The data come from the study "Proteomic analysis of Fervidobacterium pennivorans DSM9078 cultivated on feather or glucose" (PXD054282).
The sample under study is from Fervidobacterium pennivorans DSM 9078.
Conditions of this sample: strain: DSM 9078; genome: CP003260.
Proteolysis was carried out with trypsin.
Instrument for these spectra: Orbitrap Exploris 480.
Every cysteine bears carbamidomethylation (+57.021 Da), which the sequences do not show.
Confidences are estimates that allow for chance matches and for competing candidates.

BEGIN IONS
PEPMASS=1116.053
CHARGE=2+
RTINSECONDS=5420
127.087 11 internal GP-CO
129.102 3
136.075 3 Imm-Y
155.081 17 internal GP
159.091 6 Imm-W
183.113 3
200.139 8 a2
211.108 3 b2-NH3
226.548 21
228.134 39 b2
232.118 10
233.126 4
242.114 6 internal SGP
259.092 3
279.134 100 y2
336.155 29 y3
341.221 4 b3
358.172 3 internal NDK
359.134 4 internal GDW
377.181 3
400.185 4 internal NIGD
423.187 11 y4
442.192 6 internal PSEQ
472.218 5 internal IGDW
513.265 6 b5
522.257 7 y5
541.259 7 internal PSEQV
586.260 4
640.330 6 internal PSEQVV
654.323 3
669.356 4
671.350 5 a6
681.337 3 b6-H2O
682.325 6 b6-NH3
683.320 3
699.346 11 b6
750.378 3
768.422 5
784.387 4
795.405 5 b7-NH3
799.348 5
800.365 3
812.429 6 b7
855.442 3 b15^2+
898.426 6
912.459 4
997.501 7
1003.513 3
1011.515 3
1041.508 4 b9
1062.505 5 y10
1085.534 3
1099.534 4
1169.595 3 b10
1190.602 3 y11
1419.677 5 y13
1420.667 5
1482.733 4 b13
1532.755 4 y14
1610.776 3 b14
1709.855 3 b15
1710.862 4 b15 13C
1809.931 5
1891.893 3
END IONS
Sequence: INIGDWINDKPSEQVVSGPY
Conf.: 99%
Also possible: n/a
Modifications: none
Chemical formula: C100H151N25O33
Specificity: one end was not made by the enzyme
Residues the ladder does not order: I1-N2, G4-D5, N8-D9, P11-E13, P19-Y20